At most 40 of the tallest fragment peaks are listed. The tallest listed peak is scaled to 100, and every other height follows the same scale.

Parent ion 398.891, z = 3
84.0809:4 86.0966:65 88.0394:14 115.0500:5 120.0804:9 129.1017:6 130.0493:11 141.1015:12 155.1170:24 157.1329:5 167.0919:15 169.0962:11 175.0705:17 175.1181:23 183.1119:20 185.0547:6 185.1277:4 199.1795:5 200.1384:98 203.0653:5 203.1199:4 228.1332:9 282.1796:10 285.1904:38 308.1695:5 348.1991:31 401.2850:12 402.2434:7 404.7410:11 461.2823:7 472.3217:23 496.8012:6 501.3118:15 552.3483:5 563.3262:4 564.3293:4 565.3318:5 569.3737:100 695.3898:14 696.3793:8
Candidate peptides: {"DSALIH[Carbamidomethyl]VLNR": 0.90}
PTMs: carbamidomethylation on H6
Chemical formula: C51H87N17O16
Calculated monoisotopic mass: 1193.6517 Da
Intensity explained: 33%
Backbone bonds with an ion: 7 of 9
Protein match: Translocon Sec61/SecY plug domain-containing protein (PTTT1_LOCUS49329, A0A8J9TY74)
Taxon: Phaeodactylum tricornutum
Measured neutral mass: 1193.651 Da
Residues whose order the peaks leave open: D1-S2, L8-N9
Peak labels:
84.0809 4 ?
86.0966 65 imm(L/I)
88.0394 14 a1+
115.0500 5 ?
120.0804 9 ?
129.1017 6 ?
130.0493 11 ?
141.1015 12 ?
155.1170 24 ?
157.1329 5 ?
167.0919 15 ?
169.0962 11 ?
175.0705 17 a2+
175.1181 23 y1+
183.1119 20 ?
185.0547 6 b2-H2O+
185.1277 4 ?
199.1795 5 ?
200.1384 98 ?
203.0653 5 b2+
203.1199 4 ?
228.1332 9 ?
282.1796 10 ?
285.1904 38 ?
308.1695 5 ?
348.1991 31 y5++
401.2850 12 ?
402.2434 7 y3+
404.7410 11 y6++
461.2823 7 y7++
472.3217 23 ?
496.8012 6 y8++
501.3118 15 y4+
552.3483 5 ?
563.3262 4 ?
564.3293 4 ?
565.3318 5 ?
569.3737 100 ?
695.3898 14 y5+
696.3793 8 ?

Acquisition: Organism: Phaeodactylum tricornutum. Protein digestion was performed with trypsin. Tandem mass spectra were obtained on Q Exactive Plus.